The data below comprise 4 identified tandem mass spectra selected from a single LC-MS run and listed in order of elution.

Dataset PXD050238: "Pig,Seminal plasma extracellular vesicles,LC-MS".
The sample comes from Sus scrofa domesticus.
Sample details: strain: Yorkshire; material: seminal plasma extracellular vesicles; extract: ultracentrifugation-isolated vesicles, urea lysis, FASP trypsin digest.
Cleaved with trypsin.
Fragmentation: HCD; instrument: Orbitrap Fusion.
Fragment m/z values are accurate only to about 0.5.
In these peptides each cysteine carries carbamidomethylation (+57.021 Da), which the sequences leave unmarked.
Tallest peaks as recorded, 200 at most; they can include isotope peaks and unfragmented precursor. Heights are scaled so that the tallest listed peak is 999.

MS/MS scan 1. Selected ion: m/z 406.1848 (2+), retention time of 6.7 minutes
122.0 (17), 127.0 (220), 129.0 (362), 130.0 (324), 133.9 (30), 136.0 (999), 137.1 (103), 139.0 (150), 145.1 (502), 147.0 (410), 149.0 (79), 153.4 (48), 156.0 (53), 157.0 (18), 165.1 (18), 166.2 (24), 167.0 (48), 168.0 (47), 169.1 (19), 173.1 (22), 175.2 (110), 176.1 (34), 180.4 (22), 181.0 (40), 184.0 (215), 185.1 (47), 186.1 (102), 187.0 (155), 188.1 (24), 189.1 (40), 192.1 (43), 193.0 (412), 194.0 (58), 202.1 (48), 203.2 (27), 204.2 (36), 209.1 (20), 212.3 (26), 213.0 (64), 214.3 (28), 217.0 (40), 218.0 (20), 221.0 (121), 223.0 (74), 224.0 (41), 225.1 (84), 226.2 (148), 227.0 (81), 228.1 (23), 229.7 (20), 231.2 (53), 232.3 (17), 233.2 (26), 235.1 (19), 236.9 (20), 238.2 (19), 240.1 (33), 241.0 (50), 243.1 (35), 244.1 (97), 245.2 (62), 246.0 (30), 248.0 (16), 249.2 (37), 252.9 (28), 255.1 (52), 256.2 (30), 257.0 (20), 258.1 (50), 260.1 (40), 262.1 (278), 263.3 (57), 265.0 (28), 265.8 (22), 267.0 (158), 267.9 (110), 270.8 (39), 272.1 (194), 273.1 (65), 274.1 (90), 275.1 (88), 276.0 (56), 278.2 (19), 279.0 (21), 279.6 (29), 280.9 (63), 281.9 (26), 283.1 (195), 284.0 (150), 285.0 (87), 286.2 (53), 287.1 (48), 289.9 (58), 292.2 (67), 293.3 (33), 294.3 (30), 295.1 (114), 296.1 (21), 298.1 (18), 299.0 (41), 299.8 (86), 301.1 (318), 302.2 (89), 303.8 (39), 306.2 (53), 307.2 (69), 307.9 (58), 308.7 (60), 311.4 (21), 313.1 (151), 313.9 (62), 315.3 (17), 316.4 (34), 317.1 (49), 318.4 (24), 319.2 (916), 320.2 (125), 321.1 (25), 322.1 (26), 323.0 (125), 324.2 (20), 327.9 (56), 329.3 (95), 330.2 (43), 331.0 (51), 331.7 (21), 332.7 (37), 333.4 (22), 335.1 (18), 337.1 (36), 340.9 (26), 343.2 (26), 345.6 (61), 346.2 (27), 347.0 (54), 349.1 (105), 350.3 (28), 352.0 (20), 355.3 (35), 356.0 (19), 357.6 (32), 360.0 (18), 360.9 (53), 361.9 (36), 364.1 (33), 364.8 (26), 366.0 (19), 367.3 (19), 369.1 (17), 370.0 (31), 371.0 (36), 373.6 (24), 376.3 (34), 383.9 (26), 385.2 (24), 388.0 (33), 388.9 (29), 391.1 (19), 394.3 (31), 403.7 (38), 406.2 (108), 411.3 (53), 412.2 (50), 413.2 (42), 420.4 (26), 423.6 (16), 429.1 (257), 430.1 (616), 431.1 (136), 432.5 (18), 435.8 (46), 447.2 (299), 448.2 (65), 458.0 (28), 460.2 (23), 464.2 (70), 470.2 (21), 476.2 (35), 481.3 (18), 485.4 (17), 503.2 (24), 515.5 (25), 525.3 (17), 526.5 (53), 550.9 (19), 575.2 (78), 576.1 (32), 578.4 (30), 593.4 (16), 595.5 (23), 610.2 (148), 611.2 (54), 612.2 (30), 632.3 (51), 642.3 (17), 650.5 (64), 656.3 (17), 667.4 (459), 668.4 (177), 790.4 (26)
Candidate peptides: {"GSGYQGDK": 0.99}
Peak annotations: b2-H2O at 127.0 | y1-H2O at 129.0 | immonium Y at 136.0 | b2 at 145.1 | y1 at 147.0 | b3-H2O at 184.0 | b3 at 202.1 | y2 at 262.1 | y3 at 319.2 | y4 at 447.2 | y4 13C at 448.2 | b5-NH3 at 476.2 | y5 at 610.2 | y5 13C at 611.2 | y6 at 667.4 | y6 13C at 668.4

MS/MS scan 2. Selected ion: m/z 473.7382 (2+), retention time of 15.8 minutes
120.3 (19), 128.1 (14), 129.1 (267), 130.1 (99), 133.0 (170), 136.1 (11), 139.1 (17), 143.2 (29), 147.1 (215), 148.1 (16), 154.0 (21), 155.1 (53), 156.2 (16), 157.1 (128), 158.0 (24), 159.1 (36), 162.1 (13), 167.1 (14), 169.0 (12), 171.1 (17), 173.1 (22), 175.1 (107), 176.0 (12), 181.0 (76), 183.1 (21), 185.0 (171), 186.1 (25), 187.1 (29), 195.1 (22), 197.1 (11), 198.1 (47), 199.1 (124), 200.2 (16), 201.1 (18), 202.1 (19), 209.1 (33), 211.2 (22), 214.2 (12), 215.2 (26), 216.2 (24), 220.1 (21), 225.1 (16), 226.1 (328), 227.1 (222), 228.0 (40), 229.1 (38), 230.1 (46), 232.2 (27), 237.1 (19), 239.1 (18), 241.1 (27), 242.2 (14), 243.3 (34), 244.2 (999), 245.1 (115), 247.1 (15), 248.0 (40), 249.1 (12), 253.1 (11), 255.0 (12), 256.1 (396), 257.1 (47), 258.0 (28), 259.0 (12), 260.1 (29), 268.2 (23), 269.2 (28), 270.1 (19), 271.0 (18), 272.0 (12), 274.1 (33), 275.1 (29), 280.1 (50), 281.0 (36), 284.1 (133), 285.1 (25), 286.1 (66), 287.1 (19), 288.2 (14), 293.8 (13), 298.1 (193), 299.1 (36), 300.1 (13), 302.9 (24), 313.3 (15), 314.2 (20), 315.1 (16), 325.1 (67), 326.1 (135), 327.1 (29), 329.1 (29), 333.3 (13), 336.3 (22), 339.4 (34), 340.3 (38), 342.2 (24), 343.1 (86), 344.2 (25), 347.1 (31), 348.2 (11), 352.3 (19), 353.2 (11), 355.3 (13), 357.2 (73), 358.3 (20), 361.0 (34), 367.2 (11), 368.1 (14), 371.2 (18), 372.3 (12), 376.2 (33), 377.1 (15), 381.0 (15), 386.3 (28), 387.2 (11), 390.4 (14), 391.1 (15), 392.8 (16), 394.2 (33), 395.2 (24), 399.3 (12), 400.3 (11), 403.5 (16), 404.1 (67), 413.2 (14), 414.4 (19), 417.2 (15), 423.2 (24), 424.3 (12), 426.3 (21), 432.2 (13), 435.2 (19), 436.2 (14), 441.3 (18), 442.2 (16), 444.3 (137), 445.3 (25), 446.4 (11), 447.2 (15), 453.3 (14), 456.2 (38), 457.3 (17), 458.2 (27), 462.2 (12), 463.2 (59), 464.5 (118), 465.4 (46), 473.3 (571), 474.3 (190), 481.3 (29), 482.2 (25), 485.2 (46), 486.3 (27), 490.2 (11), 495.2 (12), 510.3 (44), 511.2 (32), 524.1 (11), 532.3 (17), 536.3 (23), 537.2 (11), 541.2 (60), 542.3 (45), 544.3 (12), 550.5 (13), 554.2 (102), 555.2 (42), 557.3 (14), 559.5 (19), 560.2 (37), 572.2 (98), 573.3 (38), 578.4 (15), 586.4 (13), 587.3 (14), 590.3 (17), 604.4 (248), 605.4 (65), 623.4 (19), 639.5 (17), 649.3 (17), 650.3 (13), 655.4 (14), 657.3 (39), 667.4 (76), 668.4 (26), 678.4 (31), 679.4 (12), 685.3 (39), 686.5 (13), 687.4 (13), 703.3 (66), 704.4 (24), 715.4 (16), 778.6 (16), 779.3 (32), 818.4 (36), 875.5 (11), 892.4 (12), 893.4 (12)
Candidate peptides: {"QDVCSLPK": 0.98}
Peak annotations: y1-H2O at 129.1 | y1 at 147.1 | b2-H2O or y2-H2O at 226.1 | y2 at 244.2 | b3-NH3 at 326.1 | y3-NH3 at 340.3 | b3 at 343.1 | y3 at 357.2 | y3 13C at 358.3 | y4-H2O at 426.3 | y4 at 444.3 | y4 13C at 445.3 | b4-H2O at 485.2 | b5-H2O at 572.2 | y5 at 604.4 | y5 13C at 605.4 | y7 at 818.4

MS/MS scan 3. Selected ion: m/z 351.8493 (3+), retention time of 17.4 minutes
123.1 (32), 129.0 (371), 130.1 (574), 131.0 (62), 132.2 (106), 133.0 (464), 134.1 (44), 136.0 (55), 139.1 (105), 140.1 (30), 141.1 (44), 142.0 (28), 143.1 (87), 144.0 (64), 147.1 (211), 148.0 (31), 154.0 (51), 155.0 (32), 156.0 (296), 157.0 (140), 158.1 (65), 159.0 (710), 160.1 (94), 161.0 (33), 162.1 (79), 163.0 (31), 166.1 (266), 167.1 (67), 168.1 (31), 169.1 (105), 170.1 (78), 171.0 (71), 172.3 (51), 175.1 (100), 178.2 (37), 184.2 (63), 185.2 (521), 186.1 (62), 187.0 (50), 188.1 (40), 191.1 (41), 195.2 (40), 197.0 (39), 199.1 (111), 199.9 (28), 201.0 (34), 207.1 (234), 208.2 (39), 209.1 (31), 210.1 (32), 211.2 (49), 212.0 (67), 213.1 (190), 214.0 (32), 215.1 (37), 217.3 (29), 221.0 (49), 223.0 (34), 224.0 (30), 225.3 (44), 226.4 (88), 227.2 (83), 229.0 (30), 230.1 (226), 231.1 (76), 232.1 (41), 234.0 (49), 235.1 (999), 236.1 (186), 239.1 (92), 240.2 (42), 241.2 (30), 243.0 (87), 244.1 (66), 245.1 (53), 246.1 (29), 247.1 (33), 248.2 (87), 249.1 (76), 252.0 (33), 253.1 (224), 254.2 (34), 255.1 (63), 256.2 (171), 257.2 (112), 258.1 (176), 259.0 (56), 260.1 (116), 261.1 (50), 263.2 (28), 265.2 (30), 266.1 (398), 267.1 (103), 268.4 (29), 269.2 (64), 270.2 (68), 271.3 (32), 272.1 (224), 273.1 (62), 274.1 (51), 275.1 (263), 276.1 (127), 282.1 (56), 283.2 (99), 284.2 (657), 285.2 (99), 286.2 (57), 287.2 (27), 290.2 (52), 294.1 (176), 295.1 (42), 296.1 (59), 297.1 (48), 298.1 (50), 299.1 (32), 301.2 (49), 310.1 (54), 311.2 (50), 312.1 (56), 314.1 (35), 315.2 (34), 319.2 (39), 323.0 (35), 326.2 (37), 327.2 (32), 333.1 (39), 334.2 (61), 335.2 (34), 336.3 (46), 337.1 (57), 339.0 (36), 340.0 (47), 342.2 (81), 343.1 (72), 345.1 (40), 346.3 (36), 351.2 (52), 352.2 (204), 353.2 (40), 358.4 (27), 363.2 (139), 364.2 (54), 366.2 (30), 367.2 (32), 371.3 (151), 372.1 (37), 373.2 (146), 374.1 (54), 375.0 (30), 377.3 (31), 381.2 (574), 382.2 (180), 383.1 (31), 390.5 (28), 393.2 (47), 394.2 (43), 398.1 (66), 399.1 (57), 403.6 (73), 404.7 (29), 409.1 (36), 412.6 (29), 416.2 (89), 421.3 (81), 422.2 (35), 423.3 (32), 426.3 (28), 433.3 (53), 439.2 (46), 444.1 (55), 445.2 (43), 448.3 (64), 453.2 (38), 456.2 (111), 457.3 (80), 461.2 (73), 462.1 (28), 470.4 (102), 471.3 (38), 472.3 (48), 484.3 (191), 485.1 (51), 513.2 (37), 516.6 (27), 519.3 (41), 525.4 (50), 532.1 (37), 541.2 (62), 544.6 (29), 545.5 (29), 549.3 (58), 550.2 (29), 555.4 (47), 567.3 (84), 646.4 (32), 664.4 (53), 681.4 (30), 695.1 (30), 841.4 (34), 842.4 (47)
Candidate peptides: {"LVCNWPHK": 0.99}
Peak annotations: y1-H2O at 129.0 | y1-NH3 at 130.1 | y1 at 147.1 | immonium W at 159.0 | a2 at 185.2 | b2 at 213.1 | b4-H2O++ at 235.1 | y2-H2O at 266.1 | y2 at 284.2 | y3-H2O at 363.2 | b3 at 373.2 | b3 13C at 374.1 | y3 at 381.2 | y3 13C at 382.2 | y6++ at 421.3 | y4 at 567.3

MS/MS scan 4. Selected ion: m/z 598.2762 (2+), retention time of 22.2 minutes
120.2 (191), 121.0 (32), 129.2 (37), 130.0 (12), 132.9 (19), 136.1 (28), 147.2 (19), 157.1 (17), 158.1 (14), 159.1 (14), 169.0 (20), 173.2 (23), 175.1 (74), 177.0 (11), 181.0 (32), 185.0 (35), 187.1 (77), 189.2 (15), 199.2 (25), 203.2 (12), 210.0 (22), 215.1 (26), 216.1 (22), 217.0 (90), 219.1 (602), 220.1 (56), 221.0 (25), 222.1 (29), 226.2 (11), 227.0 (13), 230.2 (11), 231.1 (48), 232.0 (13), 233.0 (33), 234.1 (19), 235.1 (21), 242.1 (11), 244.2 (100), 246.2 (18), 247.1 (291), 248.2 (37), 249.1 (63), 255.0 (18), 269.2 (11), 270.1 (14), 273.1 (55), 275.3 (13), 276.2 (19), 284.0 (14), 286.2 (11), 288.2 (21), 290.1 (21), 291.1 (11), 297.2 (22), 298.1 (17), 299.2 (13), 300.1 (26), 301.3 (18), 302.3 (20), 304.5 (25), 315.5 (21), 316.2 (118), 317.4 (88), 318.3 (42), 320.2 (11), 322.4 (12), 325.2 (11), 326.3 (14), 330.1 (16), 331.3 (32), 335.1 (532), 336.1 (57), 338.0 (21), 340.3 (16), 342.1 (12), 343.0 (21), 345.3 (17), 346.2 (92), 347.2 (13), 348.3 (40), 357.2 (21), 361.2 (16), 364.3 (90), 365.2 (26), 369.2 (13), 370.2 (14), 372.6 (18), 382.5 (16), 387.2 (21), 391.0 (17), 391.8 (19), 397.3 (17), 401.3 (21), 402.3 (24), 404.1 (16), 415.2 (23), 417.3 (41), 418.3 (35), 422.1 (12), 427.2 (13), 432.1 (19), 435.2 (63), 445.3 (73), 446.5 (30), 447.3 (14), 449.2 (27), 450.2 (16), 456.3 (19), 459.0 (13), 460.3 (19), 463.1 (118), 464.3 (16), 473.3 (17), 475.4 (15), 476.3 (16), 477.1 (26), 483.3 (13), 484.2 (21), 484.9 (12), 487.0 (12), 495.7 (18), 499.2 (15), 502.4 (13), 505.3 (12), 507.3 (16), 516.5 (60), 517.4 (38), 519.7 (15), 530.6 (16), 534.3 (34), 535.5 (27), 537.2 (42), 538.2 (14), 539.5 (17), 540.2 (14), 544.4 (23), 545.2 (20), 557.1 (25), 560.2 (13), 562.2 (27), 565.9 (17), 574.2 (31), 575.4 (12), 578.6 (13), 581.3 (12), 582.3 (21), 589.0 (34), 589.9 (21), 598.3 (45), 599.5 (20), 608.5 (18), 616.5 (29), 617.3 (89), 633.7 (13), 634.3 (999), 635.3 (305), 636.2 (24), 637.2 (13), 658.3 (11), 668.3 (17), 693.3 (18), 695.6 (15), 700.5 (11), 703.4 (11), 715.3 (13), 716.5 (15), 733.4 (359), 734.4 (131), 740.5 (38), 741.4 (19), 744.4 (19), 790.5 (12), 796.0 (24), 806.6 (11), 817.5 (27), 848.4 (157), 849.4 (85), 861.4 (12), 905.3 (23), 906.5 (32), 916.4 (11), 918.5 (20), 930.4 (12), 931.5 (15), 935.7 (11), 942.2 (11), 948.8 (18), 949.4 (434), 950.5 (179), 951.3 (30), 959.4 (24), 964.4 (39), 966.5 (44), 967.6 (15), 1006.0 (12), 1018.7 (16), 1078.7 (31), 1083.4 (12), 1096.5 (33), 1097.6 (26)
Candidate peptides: {"VFTDVPSDCR": 0.99}
Peak annotations: immonium F at 120.2 | y1 at 175.1 | a2 at 219.1 | b2 at 247.1 | y2 at 335.1 | b3 at 348.3 | a4 at 435.2 | b4 at 463.1 | b4 13C at 464.3 | a5 at 534.3 | y4 at 537.2 | y4 13C at 538.2 | b5 at 562.2 | y5-NH3 at 617.3 | y5 at 634.3 | y5 13C at 635.3 | y6 at 733.4 | y6 13C at 734.4 | y7 at 848.4 | y7 13C at 849.4 | y8 at 949.4 | y8 13C at 950.5 | y9 at 1096.5 | y9 13C at 1097.6